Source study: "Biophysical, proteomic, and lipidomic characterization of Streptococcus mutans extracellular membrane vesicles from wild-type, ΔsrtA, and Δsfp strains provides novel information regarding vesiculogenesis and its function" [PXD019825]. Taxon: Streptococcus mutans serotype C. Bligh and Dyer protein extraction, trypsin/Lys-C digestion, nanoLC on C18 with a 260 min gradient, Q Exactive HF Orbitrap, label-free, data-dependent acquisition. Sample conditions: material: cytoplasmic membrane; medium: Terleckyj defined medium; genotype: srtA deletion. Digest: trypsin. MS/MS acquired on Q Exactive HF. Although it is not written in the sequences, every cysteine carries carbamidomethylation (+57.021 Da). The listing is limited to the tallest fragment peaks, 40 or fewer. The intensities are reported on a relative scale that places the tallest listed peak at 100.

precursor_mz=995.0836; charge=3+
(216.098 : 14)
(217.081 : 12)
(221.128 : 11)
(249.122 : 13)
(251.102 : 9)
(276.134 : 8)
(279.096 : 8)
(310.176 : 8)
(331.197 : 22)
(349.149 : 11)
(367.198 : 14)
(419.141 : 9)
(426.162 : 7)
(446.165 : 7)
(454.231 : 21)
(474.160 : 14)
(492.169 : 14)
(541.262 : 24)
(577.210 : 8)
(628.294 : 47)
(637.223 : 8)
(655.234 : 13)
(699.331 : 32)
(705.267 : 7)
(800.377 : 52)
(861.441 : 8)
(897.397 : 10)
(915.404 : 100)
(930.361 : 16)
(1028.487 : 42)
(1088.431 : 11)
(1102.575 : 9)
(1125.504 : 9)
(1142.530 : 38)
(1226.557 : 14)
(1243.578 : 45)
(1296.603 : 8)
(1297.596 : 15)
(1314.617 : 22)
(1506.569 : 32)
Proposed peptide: GN[Deamidated]GFDYFQSASESDYATNLDTASSSGYK (90%)
Modifications: deamidation on N2
Mass error: -0.9 ppm
Backbone bonds with an ion: 17 of 27
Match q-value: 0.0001
Species: Streptococcus mutans
Order taken from the database: G1-D5, F7-Q8, S9-A10, S11-D14, Y27-K28
Peak assignments:
mz,ion
216.10,int. QS
217.08,int. SE
251.10,int. DY-CO
276.13,int. FQ
279.10,int. DY
310.18,y2
367.20,y3
419.14,int. SESD
426.16,int. FDY
454.23,y4
474.16,b5-H2O
492.17,b5
541.26,y5
628.29,y6
637.22,b6-H2O
655.23,b6
699.33,y7
800.38,y8
897.40,y9-H2O
915.40,y9
930.36,b8
1028.49,y10
1088.43,b10
1125.50,y11-NH3
1142.53,y11
1226.56,y12-NH3
1243.58,y12
1296.60,y13-H2O
1297.60,y13-NH3
1314.62,y13
1506.57,b14